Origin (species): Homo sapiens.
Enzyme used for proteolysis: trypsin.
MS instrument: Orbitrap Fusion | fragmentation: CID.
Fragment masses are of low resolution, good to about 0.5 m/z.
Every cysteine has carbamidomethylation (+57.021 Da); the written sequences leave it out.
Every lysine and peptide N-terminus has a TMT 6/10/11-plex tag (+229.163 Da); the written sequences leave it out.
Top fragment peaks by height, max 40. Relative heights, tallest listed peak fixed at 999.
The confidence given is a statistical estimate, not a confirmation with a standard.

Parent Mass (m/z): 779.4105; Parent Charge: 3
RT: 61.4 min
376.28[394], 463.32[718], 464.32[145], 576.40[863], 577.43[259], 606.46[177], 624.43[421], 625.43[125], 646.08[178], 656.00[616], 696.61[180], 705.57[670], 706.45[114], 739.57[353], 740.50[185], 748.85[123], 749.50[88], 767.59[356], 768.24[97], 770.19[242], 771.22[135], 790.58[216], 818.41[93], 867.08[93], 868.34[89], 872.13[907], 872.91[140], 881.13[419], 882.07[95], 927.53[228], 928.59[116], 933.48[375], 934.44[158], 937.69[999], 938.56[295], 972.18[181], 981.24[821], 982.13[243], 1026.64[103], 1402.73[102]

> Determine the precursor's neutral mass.
Using (m/z − 1.00728) × 3, the mass is 2335.210 Da.

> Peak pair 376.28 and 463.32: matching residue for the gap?
A residue mass of 87.03, that of serine (S), matches the observed gap of 87.04.

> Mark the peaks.
y1 376.28, y2 463.32, y2 isotope 464.32, y3 576.40, y3 isotope 577.43, b9 2+ 606.46, b10 2+ 656.00, b11 2+ 705.57, y4 739.57, y4 isotope 740.50, b12 2+ 748.85, b13-H2O 2+ 790.58, b14-H2O 2+ 872.13, b14 2+ 881.13, y6 927.53, y6 isotope 928.59, b15 2+ 937.69, b16-H2O 2+ 972.18, b16 2+ 981.24, y7 1026.64

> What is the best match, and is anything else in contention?
HDSGDQDINVVSTYISK
ID confidence: 0.99